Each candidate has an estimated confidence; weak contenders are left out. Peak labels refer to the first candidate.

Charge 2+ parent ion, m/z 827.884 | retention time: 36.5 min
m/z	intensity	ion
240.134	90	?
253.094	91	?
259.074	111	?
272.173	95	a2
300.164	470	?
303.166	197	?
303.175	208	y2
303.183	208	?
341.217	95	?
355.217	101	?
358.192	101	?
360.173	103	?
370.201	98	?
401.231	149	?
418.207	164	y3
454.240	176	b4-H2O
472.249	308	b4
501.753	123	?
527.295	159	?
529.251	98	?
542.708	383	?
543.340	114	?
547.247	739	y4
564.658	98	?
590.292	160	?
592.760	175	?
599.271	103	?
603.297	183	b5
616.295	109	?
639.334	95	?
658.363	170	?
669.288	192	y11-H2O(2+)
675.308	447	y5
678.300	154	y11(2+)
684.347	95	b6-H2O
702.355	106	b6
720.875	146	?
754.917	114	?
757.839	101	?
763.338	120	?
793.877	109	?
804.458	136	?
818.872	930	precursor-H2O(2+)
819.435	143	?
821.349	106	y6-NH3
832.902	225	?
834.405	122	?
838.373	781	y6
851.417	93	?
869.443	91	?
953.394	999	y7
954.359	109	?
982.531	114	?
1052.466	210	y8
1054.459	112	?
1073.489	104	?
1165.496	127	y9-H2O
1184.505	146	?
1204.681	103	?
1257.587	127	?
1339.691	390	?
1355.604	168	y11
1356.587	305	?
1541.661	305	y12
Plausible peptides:
1. LWTAMVDYQEDQR	99%
Modifications: none; Formula: C72H107N19O24S; Calculated monoisotopic mass: 1653.7457 Da; Explained intensity: 50%; Backbone bonds with an ion: 10 of 12; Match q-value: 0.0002; From protein: Isoleucine--tRNA ligase (ileS, Q9AAA5)

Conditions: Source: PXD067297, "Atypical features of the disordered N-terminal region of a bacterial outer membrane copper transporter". The sample originates from Caulobacter vibrioides NA1000. Experimental condition: strain: NA1000; medium: PYE. For digestion, trypsin was used. Measurements were performed with timsTOF Pro as the instrument.